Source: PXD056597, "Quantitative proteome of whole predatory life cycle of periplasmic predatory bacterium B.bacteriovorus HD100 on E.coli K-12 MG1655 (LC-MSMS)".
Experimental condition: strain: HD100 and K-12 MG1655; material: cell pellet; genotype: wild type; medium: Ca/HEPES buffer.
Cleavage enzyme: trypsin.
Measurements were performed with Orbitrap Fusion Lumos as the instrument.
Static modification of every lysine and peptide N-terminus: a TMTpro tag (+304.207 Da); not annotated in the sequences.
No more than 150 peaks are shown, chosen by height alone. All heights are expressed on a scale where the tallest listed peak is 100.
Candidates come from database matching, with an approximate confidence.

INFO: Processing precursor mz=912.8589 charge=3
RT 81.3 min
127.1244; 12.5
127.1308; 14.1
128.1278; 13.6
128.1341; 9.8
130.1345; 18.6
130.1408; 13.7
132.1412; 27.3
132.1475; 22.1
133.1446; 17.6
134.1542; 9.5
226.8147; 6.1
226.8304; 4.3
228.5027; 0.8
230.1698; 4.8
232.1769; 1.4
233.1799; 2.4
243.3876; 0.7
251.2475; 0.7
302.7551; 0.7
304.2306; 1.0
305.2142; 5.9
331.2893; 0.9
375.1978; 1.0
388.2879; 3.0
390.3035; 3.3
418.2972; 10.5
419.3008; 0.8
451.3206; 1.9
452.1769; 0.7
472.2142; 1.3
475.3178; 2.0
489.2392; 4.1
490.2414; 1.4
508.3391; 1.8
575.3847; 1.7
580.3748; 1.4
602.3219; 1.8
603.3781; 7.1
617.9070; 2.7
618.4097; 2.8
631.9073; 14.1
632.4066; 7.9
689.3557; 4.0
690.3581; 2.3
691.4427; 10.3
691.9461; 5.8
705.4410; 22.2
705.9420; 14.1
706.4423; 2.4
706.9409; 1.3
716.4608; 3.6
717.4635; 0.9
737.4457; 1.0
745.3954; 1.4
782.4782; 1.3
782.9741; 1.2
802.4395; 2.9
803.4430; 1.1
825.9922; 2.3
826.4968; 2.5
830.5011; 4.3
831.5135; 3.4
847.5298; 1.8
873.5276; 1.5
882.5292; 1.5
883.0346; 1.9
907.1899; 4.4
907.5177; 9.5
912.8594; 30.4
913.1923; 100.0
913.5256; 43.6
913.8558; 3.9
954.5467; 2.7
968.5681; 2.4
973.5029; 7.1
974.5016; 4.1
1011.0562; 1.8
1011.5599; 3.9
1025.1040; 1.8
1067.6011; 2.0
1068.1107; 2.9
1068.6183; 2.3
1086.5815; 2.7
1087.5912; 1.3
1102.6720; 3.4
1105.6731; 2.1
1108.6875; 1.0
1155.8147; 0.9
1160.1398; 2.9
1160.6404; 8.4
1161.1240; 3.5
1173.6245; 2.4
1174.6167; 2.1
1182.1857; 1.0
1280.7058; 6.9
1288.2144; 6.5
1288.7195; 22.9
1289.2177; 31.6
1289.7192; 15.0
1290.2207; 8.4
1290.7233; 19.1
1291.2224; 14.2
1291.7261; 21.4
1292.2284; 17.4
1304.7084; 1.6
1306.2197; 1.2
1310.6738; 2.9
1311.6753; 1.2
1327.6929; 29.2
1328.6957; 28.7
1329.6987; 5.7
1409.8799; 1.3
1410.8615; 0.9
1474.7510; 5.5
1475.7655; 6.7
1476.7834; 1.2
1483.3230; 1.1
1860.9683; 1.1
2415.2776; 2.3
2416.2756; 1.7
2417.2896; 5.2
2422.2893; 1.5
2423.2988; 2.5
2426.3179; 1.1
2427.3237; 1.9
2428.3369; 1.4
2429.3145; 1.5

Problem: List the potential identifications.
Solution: LGQLNKFPGSLGNLSINAER - 99%

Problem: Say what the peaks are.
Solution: reporter 127.1244, reporter 127.1308, reporter 128.1278, reporter 128.1341, reporter 130.1345, reporter 130.1408, reporter 132.1412, reporter 132.1475, reporter 133.1446, reporter 134.1542, intact tag 305.2142, y3 375.1978, a1 390.3035, b1 418.2972, b1 M+1 419.3008, y4-NH3 472.2142, b2 475.3178, y4 489.2392, y4 M+1 490.2414, a3 575.3847, int(KF) 580.3748, y5 602.3219, b3 603.3781, b6²⁺ 631.9073, b6²⁺ M+1 632.4066, y6 689.3557, y6 M+1 690.3581, b7²⁺ 705.4410, b7²⁺ M+1 705.9420, b7²⁺ M+2 706.4423, b7²⁺ M+3 706.9409, b4 716.4608, b4 M+1 717.4635, b9²⁺ 782.4782, b9²⁺ M+1 782.9741, y7 802.4395, y7 M+1 803.4430, b10²⁺ 825.9922, b10²⁺ M+1 826.4968, b5 830.5011, b11-H2O²⁺ 873.5276, b11²⁺ 882.5292, b11²⁺ M+1 883.0346, precursor-NH3³⁺ 907.1899, precursor-NH3³⁺ M+1 907.5177, precursor³⁺ 912.8594, y9 973.5029, y9 M+1 974.5016, y16²⁺ 1011.0562, y16²⁺ M+1 1011.5599, y17²⁺ 1067.6011, b15²⁺ 1068.1107, b15²⁺ M+1 1068.6183, y10 1086.5815, y10 M+1 1087.5912, y19²⁺ 1160.1398, y11 1173.6245, y13-NH3 1310.6738, y13-NH3 M+1 1311.6753, y13 1327.6929, y13 M+1 1328.6957, y13 M+2 1329.6987, b7 1409.8799, y14 1474.7510, y14 M+1 1475.7655

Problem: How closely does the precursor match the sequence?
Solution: Theoretical m/z 912.8599; mass error -1.1 ppm.